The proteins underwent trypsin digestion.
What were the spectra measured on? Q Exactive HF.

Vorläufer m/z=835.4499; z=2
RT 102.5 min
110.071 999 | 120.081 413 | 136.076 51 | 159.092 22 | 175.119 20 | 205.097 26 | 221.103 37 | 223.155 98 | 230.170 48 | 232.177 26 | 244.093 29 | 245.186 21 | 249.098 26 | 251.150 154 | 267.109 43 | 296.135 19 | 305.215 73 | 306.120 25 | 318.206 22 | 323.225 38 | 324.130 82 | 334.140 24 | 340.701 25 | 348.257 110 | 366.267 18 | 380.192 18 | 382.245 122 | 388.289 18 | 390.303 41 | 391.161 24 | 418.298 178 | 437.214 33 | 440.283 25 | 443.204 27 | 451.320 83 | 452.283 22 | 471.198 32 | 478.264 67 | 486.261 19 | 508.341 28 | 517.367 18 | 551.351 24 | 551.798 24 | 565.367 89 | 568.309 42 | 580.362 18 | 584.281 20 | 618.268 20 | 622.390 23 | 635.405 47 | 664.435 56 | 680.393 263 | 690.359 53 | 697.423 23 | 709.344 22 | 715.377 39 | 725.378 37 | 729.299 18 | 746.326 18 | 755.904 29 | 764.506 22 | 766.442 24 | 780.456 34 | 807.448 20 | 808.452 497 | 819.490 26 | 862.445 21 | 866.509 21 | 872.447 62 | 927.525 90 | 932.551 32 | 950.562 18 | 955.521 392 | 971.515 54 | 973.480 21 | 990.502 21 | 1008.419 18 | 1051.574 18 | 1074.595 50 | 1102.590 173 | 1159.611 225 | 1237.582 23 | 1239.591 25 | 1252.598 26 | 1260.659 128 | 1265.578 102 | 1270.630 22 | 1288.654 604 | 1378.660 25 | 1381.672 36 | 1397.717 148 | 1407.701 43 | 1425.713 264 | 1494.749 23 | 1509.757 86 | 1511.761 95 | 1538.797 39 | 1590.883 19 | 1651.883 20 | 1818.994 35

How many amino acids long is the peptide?
11 amino acid residues.

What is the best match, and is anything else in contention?
(+304.21)-LFDQFFGEHLL
Assignment confidence: 99%

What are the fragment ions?
110.071 is imm(H), 1288.654 is b8, 808.452 is b4, 120.081 is imm(F), 955.521 is b5, 1425.713 is b9, 680.393 is b3, 1159.611 is b7, 418.298 is b1, 1102.590 is b6, 251.150 is int(HL), 1397.717 is a9, 1260.659 is a8, 382.245 is y3, 223.155 is int(HL-CO), 927.525 is a5, 565.367 is b2, 324.130 is int(GEH), 305.215 is intact tag, 1074.595 is a6, 267.109 is int(EH), 1407.701 is b9-H2O, 568.309 is y5, 390.303 is a1, 715.377 is y6, 1538.797 is b10, 780.456 is a4, 437.214 is int(GEHL), 471.198 is int(FGEH), 244.093 is int(DQ), 249.098 is int(EH-H2O), 205.097 is int(FG), 1252.598 is y10, 306.120 is int(GEH-H2O), 334.140 is int(FGE), 391.161 is int(FDQ), 245.186 is y2, 973.480 is y8-NH3, 862.445 is y7, 990.502 is y8, 380.192 is int(EHL)

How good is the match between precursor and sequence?
From the calculated m/z, 835.4491, an error of +1.0 ppm follows.

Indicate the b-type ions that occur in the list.
b1, b2, b3, b4, b5, b6, b7, b8, b9 and b10.

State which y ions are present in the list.
y2, y3, y5, y6, y7, y8 and y10.